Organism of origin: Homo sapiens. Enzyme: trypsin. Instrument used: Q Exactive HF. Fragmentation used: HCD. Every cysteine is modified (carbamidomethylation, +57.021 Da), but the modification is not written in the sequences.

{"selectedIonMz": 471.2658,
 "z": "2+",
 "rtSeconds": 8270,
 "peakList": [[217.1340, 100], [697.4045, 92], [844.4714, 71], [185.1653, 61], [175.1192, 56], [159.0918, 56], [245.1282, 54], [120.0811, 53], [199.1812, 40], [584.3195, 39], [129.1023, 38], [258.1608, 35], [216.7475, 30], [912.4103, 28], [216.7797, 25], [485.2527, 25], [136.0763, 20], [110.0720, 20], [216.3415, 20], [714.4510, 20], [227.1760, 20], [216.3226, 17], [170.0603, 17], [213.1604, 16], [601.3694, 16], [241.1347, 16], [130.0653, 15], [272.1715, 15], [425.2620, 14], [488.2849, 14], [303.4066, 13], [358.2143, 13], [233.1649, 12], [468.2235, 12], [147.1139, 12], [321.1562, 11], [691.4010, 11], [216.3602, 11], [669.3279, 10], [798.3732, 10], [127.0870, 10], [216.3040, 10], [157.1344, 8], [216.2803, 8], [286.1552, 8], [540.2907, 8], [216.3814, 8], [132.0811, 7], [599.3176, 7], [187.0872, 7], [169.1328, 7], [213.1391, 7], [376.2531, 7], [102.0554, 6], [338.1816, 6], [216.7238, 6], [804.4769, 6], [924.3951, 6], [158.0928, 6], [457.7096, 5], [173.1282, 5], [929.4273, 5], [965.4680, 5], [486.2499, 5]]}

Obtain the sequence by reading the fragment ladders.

With m/z 471.2658 and charge 2+, the precursor has a neutral mass of 940.517 Da.

The y-ion series, read from the C-terminus, with a start of 19.018 (water plus a proton):
y1 175.1192: +156.1014 = R
y2 338.1816: +163.0624 = Y
y3 485.2527: +147.0711 = F
y4 584.3195: +99.0668 = V
y5 697.4045: +113.0850 = L/I
y6 844.4714: +147.0669 = F
The last y ion falls 97.05 short of MH+, which corresponds to P

From the N-terminus, the b series, with one proton (1.007) as its origin:
b2 245.1282: +244.1209 = a gap that could be F + P, or L/I + M
b3 358.2143: +113.0861 = L/I

The match is PFLVFYR (calculated mass 940.517 Da). These steps cannot tell L from I.

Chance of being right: 99%
Labelled peaks: 217.1340 [a2], 697.4045 [y5], 844.4714 [y6], 185.1653 [internal LV-CO], 175.1192 [y1], 245.1282 [b2], 120.0811 [immonium F], 584.3195 [y4], 485.2527 [y3], 136.0763 [immonium Y], 213.1604 [internal LV], 358.2143 [b3], 468.2235 [y3-NH3], 321.1562 [y2-NH3], 338.1816 [y2], 158.0928 [y1-NH3]